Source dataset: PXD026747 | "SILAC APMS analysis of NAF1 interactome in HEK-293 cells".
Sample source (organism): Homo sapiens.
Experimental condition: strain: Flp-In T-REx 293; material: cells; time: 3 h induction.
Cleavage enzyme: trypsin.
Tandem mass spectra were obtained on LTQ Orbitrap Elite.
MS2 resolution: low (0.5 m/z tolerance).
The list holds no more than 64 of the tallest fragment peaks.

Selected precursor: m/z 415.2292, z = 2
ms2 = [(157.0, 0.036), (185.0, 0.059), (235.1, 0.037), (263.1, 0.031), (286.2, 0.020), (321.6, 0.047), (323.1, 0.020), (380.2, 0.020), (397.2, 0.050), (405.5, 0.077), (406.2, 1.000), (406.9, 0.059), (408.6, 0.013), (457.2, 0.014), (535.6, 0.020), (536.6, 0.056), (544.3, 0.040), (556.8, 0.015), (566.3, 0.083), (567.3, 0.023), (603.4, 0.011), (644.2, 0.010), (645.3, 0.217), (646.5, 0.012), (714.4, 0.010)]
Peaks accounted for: 406.2 = precursor-H2O++, 645.3 = y5+, 185.0 = b2+, 544.3 = y4+, 157.0 = a2+, 323.1 = y5++, 286.2 = b3+, 457.2 = y3+, 646.5 = y5+ iso1
Potential peptides:
1) ALTSFER[Label:13C(6)], 98%
Modifications: a heavy SILAC label on R7 | Formula: C30[13C]6H58N10O12 | Mass error: +0.2 ppm | Intensity explained: 72% | Cleavages seen: 3 of 6 | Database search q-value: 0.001 | Order taken from the database: A1-L2, F5-R7